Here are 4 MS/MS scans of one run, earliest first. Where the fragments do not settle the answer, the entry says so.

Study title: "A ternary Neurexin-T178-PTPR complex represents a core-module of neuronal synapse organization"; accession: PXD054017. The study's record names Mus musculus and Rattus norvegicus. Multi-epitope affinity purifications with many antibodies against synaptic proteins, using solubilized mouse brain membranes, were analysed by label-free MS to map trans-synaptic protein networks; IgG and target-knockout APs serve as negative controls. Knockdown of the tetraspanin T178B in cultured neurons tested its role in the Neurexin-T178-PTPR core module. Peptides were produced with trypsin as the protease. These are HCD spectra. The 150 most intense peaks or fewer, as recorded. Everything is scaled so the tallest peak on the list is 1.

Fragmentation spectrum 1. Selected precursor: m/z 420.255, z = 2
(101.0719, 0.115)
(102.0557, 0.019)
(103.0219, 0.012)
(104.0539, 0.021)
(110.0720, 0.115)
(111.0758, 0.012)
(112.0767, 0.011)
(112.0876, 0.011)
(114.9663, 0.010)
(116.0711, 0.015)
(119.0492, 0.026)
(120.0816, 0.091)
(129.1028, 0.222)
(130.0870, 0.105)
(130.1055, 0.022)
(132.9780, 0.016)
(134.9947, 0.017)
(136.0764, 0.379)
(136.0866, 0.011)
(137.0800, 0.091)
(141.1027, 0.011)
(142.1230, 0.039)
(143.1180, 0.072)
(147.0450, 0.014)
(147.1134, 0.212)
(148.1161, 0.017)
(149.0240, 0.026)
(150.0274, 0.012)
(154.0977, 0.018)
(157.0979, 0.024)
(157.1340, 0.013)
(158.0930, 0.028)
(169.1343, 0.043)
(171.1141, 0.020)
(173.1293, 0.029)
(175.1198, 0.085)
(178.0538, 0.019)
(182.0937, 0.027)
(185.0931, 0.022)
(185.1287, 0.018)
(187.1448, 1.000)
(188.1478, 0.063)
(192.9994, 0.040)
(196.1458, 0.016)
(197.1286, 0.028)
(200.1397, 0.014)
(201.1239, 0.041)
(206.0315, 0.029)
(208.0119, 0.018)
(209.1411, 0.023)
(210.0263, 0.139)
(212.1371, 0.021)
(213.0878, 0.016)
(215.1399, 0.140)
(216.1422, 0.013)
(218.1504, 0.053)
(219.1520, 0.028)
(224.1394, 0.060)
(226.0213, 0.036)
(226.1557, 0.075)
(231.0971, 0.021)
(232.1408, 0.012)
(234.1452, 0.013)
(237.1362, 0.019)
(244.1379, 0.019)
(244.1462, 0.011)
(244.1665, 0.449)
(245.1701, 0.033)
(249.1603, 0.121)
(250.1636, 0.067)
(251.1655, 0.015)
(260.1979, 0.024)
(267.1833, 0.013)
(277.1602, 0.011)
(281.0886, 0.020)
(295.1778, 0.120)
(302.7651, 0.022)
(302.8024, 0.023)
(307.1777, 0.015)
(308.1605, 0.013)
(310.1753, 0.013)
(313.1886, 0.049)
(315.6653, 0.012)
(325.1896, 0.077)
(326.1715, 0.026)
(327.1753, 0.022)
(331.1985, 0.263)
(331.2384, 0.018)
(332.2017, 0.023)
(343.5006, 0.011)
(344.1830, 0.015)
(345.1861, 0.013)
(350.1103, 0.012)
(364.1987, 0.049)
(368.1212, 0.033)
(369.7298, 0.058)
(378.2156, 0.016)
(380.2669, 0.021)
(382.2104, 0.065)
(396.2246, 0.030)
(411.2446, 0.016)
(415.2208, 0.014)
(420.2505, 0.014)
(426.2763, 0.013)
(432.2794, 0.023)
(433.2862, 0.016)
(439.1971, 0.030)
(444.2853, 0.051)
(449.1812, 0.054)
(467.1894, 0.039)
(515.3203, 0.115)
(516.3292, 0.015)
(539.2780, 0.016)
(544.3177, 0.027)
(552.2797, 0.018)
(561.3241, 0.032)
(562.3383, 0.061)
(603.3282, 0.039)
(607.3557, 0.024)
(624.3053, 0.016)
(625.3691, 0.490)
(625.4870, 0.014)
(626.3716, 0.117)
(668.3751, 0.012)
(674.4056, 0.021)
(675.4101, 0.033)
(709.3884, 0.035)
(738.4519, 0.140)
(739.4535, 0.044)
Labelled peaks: none made
Ranked matches: unidentified

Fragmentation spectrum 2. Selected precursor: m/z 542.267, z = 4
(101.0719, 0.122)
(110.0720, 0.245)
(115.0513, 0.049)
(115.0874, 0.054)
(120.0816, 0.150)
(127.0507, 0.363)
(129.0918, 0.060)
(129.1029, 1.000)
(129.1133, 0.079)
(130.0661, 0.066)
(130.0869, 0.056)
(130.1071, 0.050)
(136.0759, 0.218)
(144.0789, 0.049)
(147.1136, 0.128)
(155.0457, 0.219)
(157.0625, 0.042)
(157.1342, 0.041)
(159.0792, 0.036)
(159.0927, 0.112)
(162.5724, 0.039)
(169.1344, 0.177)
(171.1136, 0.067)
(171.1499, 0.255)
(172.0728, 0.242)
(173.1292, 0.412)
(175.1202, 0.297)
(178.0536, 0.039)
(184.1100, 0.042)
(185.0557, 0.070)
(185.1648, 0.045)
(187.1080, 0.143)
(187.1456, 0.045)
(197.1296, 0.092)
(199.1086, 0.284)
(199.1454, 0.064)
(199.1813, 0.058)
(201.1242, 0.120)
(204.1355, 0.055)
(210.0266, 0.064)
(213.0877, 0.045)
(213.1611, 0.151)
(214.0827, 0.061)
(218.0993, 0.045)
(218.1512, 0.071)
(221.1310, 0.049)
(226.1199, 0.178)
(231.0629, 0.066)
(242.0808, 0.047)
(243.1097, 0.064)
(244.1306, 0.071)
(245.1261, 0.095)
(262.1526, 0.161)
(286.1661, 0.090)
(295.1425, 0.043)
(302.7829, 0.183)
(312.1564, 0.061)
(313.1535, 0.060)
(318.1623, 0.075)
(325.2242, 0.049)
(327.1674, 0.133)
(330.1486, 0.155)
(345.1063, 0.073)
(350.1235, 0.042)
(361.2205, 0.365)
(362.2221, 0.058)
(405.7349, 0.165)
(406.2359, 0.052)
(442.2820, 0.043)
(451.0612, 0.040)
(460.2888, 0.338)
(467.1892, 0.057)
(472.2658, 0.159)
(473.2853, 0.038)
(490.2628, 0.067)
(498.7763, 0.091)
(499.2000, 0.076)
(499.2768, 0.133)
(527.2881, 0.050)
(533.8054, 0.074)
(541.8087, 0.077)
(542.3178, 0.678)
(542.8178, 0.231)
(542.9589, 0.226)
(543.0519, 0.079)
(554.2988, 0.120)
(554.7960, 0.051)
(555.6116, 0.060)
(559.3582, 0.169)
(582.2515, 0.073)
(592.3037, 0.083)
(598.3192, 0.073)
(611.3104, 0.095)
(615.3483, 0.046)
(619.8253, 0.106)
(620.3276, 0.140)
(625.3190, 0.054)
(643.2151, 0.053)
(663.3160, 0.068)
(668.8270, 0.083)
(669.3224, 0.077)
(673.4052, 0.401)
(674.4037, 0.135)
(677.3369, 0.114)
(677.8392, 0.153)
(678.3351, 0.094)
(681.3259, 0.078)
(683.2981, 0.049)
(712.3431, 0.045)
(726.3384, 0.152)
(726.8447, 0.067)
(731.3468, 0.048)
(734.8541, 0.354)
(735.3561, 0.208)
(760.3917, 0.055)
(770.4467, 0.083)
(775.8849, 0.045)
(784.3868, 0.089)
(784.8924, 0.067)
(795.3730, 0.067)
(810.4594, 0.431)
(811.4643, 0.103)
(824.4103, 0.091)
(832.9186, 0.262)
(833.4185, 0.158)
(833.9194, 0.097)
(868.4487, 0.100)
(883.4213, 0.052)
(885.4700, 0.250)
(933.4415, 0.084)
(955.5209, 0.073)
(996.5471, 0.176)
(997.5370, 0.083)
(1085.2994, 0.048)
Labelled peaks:
810.4594  y_7
673.4052  y_6
361.2205  y_3
734.8541  y_12²⁺
460.2888  y_4
175.1202  y_1
832.9186  y_14²⁺
171.1499  int. VV-CO
110.0720  imm H
172.0728  b_2
155.0457  b_2-NH3
735.3561  y_12²⁺ M+1
169.1344  int. PV-CO
996.5471  y_8
559.3582  y_5
405.7349  y_7²⁺
262.1526  y_2
833.4185  y_14²⁺ M+1
677.8392  y_11²⁺ M+1
726.3384  y_12-NH3²⁺
187.1080  int. VS
620.3276  y_10²⁺ M+1
674.4037  y_6 M+1
101.0719  imm Q
554.2988  y_9-NH3²⁺
677.3369  y_11²⁺
159.0927  imm W
619.8253  y_10²⁺
811.4643  y_7 M+1
833.9194  y_14²⁺ M+2
245.1261  y_2-NH3
611.3104  y_10-NH3²⁺
678.3351  y_11²⁺ M+2
197.1296  int. PV
824.4103  y_14-NH3²⁺
498.7763  y_8²⁺
784.3868  y_13²⁺
668.8270  y_11-NH3²⁺
129.1133  imm R
681.3259  b_7-NH3
669.3224  y_11-NH3²⁺ M+1
582.2515  b_6-NH3
345.1063  int. N(deam)DN
598.3192  y_15³⁺
244.1306  int. DK
726.8447  y_12-NH3²⁺ M+1
490.2628  y_8-NH3²⁺
784.8924  y_13²⁺ M+1
795.3730  b_8-H2O
231.0629  int. N(deam)D
243.1097  int. NQ
199.1454  int. VV
312.1564  int. PVN(deam)
555.6116  y_14³⁺
362.2221  y_3 M+1
406.2359  y_7²⁺ M+1
554.7960  y_9-NH3²⁺ M+1
144.0789  a_2
325.2242  int. KPV
242.0808  b_3-NH3
775.8849  y_13-NH3²⁺
442.2820  y_4-H2O
Ranked matches: {"GNSDKPVN(deam)DNQWHNVVVSR": 0.65, "GNSDKPVNDN(deam)QWHNVVVSR": 0.25, "GNSDKPVNDNQ(deam)WHNVVVSR": 0.10}
The fragments leave the site open.

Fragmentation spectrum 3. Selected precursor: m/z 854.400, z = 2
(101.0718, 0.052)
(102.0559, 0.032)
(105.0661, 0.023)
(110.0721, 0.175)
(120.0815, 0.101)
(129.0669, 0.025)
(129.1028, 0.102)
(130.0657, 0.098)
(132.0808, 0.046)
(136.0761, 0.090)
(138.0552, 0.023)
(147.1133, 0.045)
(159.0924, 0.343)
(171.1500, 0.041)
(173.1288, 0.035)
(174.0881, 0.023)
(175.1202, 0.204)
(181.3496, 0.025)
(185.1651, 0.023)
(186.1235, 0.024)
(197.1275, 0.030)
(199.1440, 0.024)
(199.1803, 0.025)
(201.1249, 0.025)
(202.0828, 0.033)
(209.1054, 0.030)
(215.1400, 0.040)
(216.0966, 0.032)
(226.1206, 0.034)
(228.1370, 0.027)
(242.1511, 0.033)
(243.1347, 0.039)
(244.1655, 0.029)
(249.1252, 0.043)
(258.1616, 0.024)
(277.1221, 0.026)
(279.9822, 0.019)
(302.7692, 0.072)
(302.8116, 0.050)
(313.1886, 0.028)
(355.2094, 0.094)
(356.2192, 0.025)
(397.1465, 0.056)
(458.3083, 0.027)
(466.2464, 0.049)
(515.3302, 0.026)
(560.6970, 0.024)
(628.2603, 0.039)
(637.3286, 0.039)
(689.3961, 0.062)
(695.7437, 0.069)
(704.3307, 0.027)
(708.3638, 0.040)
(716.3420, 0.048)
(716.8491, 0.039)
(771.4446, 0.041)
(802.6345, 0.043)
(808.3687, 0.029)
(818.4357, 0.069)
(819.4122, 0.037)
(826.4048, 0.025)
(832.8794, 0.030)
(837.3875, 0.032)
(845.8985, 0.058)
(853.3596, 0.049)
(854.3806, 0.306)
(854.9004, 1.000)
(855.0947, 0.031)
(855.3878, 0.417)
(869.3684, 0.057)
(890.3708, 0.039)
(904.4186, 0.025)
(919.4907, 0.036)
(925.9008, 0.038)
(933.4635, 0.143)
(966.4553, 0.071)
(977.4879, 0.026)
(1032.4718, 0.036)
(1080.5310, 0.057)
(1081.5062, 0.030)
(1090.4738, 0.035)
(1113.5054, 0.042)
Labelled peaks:
175.1202  y_1
933.4635  y_9
120.0815  imm F
818.4357  y_8
689.3961  y_7
845.8985  parent-NH3²⁺
1080.5310  y_10
716.3420  y_13²⁺
249.1252  a_2
890.3708  b_7
716.8491  y_13²⁺ M+1
628.2603  b_5
102.0559  imm E
216.0966  int. SGA
228.1370  int. GAV
458.3083  y_4
277.1221  b_2
515.3302  y_5
Ranked matches: {"FETIDFDESSGAVLR with a sodium ion in place of a proton (+21.982 Da) (unlocalised)": 0.90}

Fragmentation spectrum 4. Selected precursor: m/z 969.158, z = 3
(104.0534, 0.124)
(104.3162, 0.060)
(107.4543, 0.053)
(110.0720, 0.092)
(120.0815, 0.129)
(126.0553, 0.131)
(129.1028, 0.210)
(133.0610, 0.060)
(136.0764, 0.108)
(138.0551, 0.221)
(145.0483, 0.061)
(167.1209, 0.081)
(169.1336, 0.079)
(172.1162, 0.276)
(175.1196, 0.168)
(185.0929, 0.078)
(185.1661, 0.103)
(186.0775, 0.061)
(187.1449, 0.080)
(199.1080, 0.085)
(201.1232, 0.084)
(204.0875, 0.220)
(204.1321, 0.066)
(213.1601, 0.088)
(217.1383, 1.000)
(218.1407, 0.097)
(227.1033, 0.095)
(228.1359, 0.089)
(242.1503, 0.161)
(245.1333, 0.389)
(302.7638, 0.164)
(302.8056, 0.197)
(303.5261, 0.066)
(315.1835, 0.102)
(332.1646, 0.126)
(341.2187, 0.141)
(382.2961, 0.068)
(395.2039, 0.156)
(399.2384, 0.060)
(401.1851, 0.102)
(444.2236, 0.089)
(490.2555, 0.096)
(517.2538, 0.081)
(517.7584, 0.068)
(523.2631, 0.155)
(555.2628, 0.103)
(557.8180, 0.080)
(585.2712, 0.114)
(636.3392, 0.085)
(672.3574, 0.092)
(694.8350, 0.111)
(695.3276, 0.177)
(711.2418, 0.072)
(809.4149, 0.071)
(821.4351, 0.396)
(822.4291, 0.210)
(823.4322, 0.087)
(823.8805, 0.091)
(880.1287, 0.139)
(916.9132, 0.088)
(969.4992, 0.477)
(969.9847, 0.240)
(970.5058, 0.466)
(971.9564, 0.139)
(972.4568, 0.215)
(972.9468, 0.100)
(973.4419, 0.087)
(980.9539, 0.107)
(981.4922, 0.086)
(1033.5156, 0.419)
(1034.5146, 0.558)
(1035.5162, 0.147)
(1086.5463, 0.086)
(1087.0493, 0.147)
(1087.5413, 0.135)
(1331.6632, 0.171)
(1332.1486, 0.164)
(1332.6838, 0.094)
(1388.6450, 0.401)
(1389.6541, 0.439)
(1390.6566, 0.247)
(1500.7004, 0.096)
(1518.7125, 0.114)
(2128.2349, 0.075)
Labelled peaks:
217.1383  a_2
1034.5146  b_18-NH3²⁺
1389.6541  y_12 M+1
1033.5156  y_9
1388.6450  y_12
821.4351  y_7
245.1333  b_2
1390.6566  y_12 M+2
972.4568  y_16-NH3²⁺ M+1
175.1196  y_1
242.1503  int. QI
395.2039  y_3
523.2631  y_4
1087.0493  y_18²⁺ M+1
341.2187  int. LVQ
971.9564  y_16-NH3²⁺
332.1646  b_3
104.0534  imm M
694.8350  y_12²⁺
136.0764  imm Y
185.1661  int. LV-CO
315.1835  int. WK
401.1851  b_4-H2O
218.1407  a_2 M+1
227.1033  int. EP
228.1359  int. VQ
444.2236  int. WKE
213.1601  int. LV
1086.5463  y_18²⁺
636.3392  y_5
199.1080  int. EP-CO
201.1232  int. LS
517.2538  y_9²⁺
517.7584  y_9²⁺ M+1
Ranked matches: {"MLSSTTILVQWKEPEEPN(deam)GQIQGYR": 0.90}